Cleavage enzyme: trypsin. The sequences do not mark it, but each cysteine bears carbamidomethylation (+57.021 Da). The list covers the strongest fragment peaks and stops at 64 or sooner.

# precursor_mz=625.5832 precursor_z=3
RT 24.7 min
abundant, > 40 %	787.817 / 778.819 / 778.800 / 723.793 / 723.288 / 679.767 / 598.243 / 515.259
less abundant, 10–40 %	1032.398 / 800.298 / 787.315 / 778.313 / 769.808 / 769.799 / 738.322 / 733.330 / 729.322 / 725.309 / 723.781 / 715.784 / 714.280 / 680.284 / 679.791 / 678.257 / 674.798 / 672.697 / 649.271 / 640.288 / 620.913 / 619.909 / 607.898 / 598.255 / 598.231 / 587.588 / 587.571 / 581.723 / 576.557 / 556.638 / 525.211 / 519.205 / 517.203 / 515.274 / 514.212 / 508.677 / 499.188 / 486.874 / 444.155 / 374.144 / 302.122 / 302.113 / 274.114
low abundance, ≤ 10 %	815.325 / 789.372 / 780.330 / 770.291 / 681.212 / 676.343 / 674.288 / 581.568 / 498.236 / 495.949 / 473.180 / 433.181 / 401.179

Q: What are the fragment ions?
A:
y4	515.26
y6 +HH	789.37
y7 +Y(+79.97)	1032.40
y8 2+ +Y	598.24
y9 2+ +Y	679.77
y10 2+ +S	723.29
y11 2+ +Q	787.32
y11 3+	525.21
b2 +DW	302.11
b4 +QS	517.20
y3-NH3	401.18
y4-NH3	498.24
y10-H2O 2+	714.28
y11-H2O 2+	778.31
y11-NH3 2+	778.80
b4-H2O	499.19
a2	274.11
p-NH3 3+	619.91
internal YY(+79.97)HH	681.21
y10 2+ 13C	723.79
y11 2+ 13C	787.82

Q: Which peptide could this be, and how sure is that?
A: DWQSYYY(+79.97)HHPQDR [0.90] / DWQSYY(+79.97)YHHPQDR [0.10]
These differ only in where the modification sits.